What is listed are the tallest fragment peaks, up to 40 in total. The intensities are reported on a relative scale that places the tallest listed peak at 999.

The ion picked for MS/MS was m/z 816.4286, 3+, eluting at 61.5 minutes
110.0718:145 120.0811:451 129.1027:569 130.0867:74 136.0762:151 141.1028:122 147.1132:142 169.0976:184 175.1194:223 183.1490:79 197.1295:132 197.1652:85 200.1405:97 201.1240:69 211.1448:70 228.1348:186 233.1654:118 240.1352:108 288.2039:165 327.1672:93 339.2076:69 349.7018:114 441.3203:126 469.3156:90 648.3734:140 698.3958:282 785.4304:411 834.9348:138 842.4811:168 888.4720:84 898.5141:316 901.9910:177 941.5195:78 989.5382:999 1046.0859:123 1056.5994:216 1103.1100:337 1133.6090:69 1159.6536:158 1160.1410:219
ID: IFEFLHTPSSGFSVISPANLQR
Certainty: 0.60
Precursor neutral mass: 2446.264 Da
Marked peaks:
* 110.07 = imm H
* 120.08 = imm F
* 175.12 = y1
* 233.17 = a2
* 349.70 = y6(2+)
* 698.40 = y6
* 785.43 = y7
* 888.47 = b7
* 898.51 = y8

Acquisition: The sample was digested using trypsin. The method of fragmentation was HCD.